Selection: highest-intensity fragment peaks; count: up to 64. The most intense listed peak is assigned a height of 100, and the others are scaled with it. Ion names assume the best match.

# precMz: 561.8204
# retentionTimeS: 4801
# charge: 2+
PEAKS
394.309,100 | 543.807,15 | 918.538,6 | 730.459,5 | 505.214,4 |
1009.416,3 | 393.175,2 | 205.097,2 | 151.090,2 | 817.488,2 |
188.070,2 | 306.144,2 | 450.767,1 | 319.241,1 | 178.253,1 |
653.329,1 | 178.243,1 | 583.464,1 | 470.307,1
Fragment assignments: y1 at 205.097, y2 at 306.144, y3 at 393.175, b8-18(2+) at 450.767, b4 at 470.307, y5 at 653.329, b6 at 730.459, b7 at 817.488, b8 at 918.538
Rank 1: RITVFLSTW
P(correct): 0.99
Mass error: +2.6 ppm
Intensity explained: 15%
Order not fixed by the main ion series: R1-V4, F5-L6

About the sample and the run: Biological source: Homo sapiens. The sample: material: CD34-enriched hematopoietic progenitor cells from mobilized blood; clinical group: benign (no hematological malignancy); extract: HLA class I peptides (W6/32 immunoaffinity); method: nano-LC-MS/MS, Orbitrap Fusion Lumos, CID, positive. Undigested sample; no protease applied. Fragmentation: CID.